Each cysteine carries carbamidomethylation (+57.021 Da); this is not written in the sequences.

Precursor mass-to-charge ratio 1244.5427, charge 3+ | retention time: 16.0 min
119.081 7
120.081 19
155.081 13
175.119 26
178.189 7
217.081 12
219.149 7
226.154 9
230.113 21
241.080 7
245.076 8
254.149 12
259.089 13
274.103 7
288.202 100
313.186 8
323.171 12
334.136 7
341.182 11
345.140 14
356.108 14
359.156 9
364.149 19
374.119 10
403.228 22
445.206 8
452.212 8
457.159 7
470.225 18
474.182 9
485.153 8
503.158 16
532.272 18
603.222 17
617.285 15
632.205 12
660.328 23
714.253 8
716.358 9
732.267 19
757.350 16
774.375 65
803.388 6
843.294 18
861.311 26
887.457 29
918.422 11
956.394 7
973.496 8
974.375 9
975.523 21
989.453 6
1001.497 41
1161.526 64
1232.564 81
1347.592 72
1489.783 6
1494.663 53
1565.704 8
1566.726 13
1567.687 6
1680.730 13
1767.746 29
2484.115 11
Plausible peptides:
  TQEDEEEISTSPGVSEFVSDAFDACNLNQEDLR	99%
Molecular formula: C154H235N41O65S
Theoretical neutral mass: 3730.6064 Da
Precursor error: -0.0 ppm
Neutral mass: 3730.606 Da
Order taken from the database: T1-Q2, I8-V18
Ions assigned:
119.081 7 unknown
120.081 19 imm F
155.081 13 int PG
175.119 26 y(1)
178.189 7 unknown
217.081 12 int SE
219.149 7 unknown
226.154 9 unknown
230.113 21 b(2)
241.080 7 unknown
245.076 8 int ED
254.149 12 int PGV
259.089 13 unknown
274.103 7 int SDA
288.202 100 y(2)
313.186 8 unknown
323.171 12 unknown
334.136 7 int DAF
341.182 11 int SPGV
345.140 14 unknown
356.108 14 int EDE-H2O
359.156 9 b(3)
364.149 19 int SEF
374.119 10 int EDE
403.228 22 y(3)
445.206 8 unknown
452.212 8 unknown
457.159 7 b(4)-NH3
470.225 18 int PGVSE
474.182 9 b(4)
485.153 8 unknown
503.158 16 int EDEE
532.272 18 y(4)
603.222 17 b(5)
617.285 15 unknown
632.205 12 unknown
660.328 23 y(5)
714.253 8 b(6)-H2O
716.358 9 unknown
732.267 19 b(6)
757.350 16 y(6)-NH3
774.375 65 y(6)
803.388 6 unknown
843.294 18 b(7)-H2O
861.311 26 b(7)
887.457 29 y(7)
918.422 11 unknown
956.394 7 unknown
973.496 8 unknown
974.375 9 unknown
975.523 21 unknown
989.453 6 unknown
1001.497 41 y(8)
1161.526 64 y(9)
1232.564 81 y(10)
1347.592 72 y(11)
1489.783 6 unknown
1494.663 53 y(12)
1565.704 8 y(13)
1566.726 13 unknown
1567.687 6 unknown
1680.730 13 y(14)
1767.746 29 y(15)
2484.115 11 unknown

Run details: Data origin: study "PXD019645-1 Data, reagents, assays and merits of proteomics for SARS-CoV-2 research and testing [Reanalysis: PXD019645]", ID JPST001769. The enzyme used for digestion was trypsin. The data come from Orbitrap Fusion Lumos.